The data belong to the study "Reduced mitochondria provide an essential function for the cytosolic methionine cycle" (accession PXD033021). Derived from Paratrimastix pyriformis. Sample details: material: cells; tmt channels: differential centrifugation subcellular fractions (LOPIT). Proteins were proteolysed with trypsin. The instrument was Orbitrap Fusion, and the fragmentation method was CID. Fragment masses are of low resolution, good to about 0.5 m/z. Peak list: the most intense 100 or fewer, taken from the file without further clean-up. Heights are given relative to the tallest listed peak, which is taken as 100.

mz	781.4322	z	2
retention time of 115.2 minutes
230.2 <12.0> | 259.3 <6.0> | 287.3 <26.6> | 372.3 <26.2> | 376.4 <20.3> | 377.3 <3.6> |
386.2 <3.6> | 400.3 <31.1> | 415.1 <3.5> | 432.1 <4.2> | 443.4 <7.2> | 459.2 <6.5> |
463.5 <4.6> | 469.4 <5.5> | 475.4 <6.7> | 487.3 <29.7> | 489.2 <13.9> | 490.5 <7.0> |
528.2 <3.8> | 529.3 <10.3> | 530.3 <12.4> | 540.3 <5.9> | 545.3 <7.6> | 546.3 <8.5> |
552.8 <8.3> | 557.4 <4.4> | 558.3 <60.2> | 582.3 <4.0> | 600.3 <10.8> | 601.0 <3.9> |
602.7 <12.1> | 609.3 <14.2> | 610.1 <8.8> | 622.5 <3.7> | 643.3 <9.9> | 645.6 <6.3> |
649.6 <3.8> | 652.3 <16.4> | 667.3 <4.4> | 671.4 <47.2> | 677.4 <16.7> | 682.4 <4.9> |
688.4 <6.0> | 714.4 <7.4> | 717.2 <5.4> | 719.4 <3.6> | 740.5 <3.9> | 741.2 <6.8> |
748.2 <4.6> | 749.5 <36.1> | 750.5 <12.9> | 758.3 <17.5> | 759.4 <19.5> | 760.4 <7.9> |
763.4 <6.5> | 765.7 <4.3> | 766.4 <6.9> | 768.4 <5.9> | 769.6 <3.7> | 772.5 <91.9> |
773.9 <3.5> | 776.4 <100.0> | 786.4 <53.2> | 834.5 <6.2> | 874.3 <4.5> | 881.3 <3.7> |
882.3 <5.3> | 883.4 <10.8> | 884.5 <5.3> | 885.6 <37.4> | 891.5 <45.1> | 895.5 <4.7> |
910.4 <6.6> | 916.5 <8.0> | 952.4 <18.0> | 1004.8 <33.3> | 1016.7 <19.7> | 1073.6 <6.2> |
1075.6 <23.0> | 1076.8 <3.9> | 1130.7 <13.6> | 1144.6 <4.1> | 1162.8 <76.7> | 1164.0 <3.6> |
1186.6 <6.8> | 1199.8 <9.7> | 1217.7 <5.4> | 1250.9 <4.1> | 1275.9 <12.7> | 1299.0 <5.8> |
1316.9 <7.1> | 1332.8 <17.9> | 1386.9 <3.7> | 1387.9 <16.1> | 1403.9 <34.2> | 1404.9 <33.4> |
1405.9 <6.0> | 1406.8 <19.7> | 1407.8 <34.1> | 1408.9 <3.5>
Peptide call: [+229.1629]-GISAIDVMNSVAR [99%]
Protein: Vacuolar proton pump subunit B (PAPYR_10012, A0ABQ8U8N5)
Organism: Paratrimastix pyriformis
Observed mass: 1560.850 Da
Specificity: one end was not made by the enzyme
Order taken from the database: none
Annotated peaks: 259.3: a(1), 287.3: b(1), 372.3: a(2), 400.3: b(2), 469.4: b(3)-H2O, 487.3: b(3), 529.3: y(5)-NH3 or y(10)-H2O++, 530.3: a(4), 540.3: b(4)-H2O, 546.3: y(5), 558.3: b(4), 671.4: b(5), 677.4: y(6), 759.4: y(7)-NH3, 760.4: y(7)-NH3 M+1, 768.4: b(6)-H2O, 769.6: b(6)-H2O M+1, 772.5: precursor-H2O++, 776.4: y(7), 786.4: b(6), 885.6: b(7), 891.5: y(8), 1004.8: y(9), 1016.7: b(8), 1075.6: y(10), 1130.7: b(9), 1144.6: y(11)-H2O, 1162.8: y(11), 1217.7: b(10), 1275.9: y(12), 1316.9: b(11), 1387.9: b(12)